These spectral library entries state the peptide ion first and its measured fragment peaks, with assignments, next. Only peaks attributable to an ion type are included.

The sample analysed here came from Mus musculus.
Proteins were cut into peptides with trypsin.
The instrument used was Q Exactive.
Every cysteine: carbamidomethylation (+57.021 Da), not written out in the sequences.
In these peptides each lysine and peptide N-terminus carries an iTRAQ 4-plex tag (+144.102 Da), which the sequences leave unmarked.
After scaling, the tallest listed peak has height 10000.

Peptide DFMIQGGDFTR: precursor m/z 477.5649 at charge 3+
101.071 [1441] <immonium Q>
104.053 [756] <immonium M>
120.081 [4725] <immonium F>
145.108 [1585] <cleaved tag>
158.092 [1279] <y(1)-NH3>
175.119 [4554] <y(1)>
230.077 [769] <int(GGD)>
259.140 [1330] <y(2)-NH3>
260.136 [3362] <b(1)>
276.166 [1413] <y(2)>
379.210 [1750] <a(2)>
381.680 [758] <y(7)-H2O++>
406.206 [894] <y(3)-NH3>
407.205 [10000] <b(2)>
423.235 [5596] <y(3)>
510.251 [4459] <a(3)>
538.245 [9080] <b(3)>
595.284 [1344] <y(5)>
651.330 [1034] <b(4)>
652.305 [7652] <y(6)>
763.337 [3521] <y(7)-NH3>
780.364 [1683] <y(7)>
Confidence in the match: 0.99

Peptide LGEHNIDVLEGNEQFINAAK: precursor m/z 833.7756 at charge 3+
110.071 [439] <immonium H>
120.081 [659] <immonium F>
145.109 [889] <cleaved tag>
172.072 [285] <int(GN)>
186.087 [273] <int(NA)>
215.139 [249] <int(LE-CO)>
228.134 [499] <int(NI)>
240.098 [515] <int(EQ-H2O)>
243.134 [249] <int(LE)>
244.093 [311] <int(NE)>
258.108 [294] <int(EQ)>
283.103 [494] <int(EGN-H2O)>
291.162 [1088] <b(4)++>
291.214 [4426] <y(1)>
301.114 [561] <int(EGN)>
348.183 [3972] <b(5)++>
362.252 [3086] <y(2)>
404.725 [1041] <b(6)++>
416.262 [264] <a(3)>
433.289 [2118] <y(3)>
444.257 [1387] <b(3)>
453.234 [326] <b(7)-H2O++>
453.727 [700] <b(7)-NH3++>
462.238 [10000] <b(7)++>
480.220 [365] <int(HNID)>
511.772 [1827] <b(8)++>
530.306 [748] <y(4)-NH3>
547.332 [3701] <y(4)>
553.321 [950] <a(4)>
568.319 [341] <b(9)++>
581.316 [1616] <b(4)>
632.838 [318] <b(10)++>
660.417 [1980] <y(5)>
661.347 [299] <b(11)++>
667.365 [288] <a(5)>
695.360 [2390] <b(5)>
780.446 [282] <a(6)>
807.486 [1354] <y(6)>
808.445 [874] <b(6)>
905.457 [344] <b(7)-H2O>
918.521 [410] <y(7)-NH3>
923.470 [4124] <b(7)>
935.543 [332] <y(7)>
994.542 [377] <a(8)>
1022.540 [1963] <b(8)>
1135.624 [652] <b(9)>
1264.662 [347] <b(10)>
Confidence in the match: 0.99

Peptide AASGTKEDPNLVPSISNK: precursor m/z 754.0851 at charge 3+
145.109 [3364] <cleaved tag>
157.097 [459] <int(PS-CO)>
185.092 [716] <int(PS)>
188.151 [1349] <a(1)>
212.103 [1416] <int(PN)>
216.146 [1152] <b(1)>
287.184 [419] <b(2)>
291.215 [3523] <y(1)>
325.186 [866] <int(PNL)>
388.230 [442] <y(2)-NH3>
402.745 [415] <b(6)++>
405.257 [1490] <y(2)>
431.241 [418] <b(4)>
467.265 [1157] <b(7)++>
475.268 [919] <y(3)-NH3>
492.289 [3374] <y(3)>
515.774 [754] <b(8)-H2O++>
517.273 [484] <int(KED)>
524.779 [10000] <b(8)++>
573.303 [723] <b(9)++>
605.373 [1102] <y(4)>
630.327 [4243] <b(10)++>
686.869 [802] <b(11)++>
692.407 [1155] <y(5)>
771.449 [605] <y(6)-H2O>
772.433 [936] <y(6)-NH3>
789.461 [4917] <y(6)>
933.526 [451] <b(7)>
1048.552 [2010] <b(8)>
1259.641 [420] <b(10)>
Confidence in the match: 0.99

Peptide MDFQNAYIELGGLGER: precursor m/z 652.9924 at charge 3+
102.055 [377] <immonium E>
120.081 [998] <immonium F>
136.076 [8262] <immonium Y>
145.109 [546] <cleaved tag>
158.092 [799] <y(1)-NH3>
171.113 [313] <int(LG)>
175.119 [2673] <y(1)>
187.072 [524] <int(GE)>
215.139 [1212] <int(IE-CO)>
225.123 [391] <int(IE-H2O)>
228.134 [616] <int(LGG)>
243.134 [1298] <int(IE)>
249.160 [981] <int(YI-CO)>
276.149 [435] <b(1)>
277.155 [504] <int(YI)>
287.135 [331] <y(2)-NH3>
344.156 [1074] <y(3)-NH3>
357.177 [321] <int(ELGG)>
361.183 [1630] <y(3)>
391.177 [3062] <b(2)>
457.241 [398] <y(4)-NH3>
474.267 [610] <y(4)>
510.251 [806] <a(3)>
514.262 [353] <y(5)-NH3>
531.289 [2325] <y(5)>
538.245 [3215] <b(3)>
571.283 [610] <y(6)-NH3>
588.310 [9834] <y(6)>
638.310 [765] <a(4)>
666.304 [5190] <b(4)>
684.371 [312] <y(7)-NH3>
701.394 [5601] <y(7)>
752.350 [726] <a(5)>
763.321 [406] <b(5)-NH3>
780.347 [7759] <b(5)>
812.428 [900] <y(8)-H2O>
823.390 [931] <a(6)>
830.437 [6289] <y(8)>
834.358 [437] <b(6)-NH3>
851.384 [10000] <b(6)>
943.521 [4192] <y(9)>
986.451 [966] <a(7)>
997.424 [442] <b(7)-NH3>
1014.447 [3044] <b(7)>
1106.583 [1711] <y(10)>
1127.533 [325] <b(8)>
Confidence in the match: 0.99

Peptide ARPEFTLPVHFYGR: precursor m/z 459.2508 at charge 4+
110.071 [10000] <immonium H>
120.081 [2672] <immonium F>
136.076 [1314] <immonium Y>
145.108 [1465] <cleaved tag>
158.092 [1010] <y(1)-NH3>
175.119 [2477] <y(1)>
214.130 [475] <y(2)-H2O>
215.114 [1103] <y(2)-NH3>
232.141 [8921] <y(2)>
257.140 [1271] <int(HF-CO)>
283.144 [1867] <int(FY-CO)>
285.135 [1516] <int(HF)>
299.675 [1010] <b(4)++>
311.139 [485] <int(FY)>
340.169 [2346] <y(5)++>
355.220 [836] <b(2)-NH3>
373.209 [1123] <b(5)++>
378.177 [867] <y(3)-NH3>
395.204 [3947] <y(3)>
414.728 [3009] <b(6)-H2O++>
423.733 [6619] <b(6)++>
471.270 [1772] <b(7)-H2O++>
480.275 [5457] <b(7)++>
525.246 [644] <y(4)-NH3>
528.802 [1014] <b(8)++>
542.272 [9157] <y(4)>
581.317 [532] <b(4)-NH3>
598.344 [511] <b(4)>
679.331 [3345] <y(5)>
745.412 [771] <b(5)>
778.400 [535] <y(6)>
818.465 [816] <a(6)>
828.449 [2571] <b(6)-H2O>
846.460 [3559] <b(6)>
875.453 [707] <y(7)>
931.549 [2275] <a(7)>
959.544 [4042] <b(7)>
Confidence in the match: 0.99

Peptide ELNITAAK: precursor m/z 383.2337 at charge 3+
145.098 [839] <int(TA-CO)>
145.108 [2007] <cleaved tag>
173.092 [366] <int(TA)>
246.157 [1244] <a(1)>
274.152 [3311] <b(1)>
291.215 [8418] <y(1)>
359.241 [439] <a(2)>
362.252 [5903] <y(2)>
387.236 [2979] <b(2)>
433.289 [4651] <y(3)>
473.285 [1843] <a(3)>
484.252 [496] <b(3)-NH3>
501.279 [10000] <b(3)>
534.337 [1047] <y(4)>
586.371 [497] <a(4)>
614.363 [820] <b(4)>
697.401 [366] <b(5)-H2O>
Confidence in the match: 0.99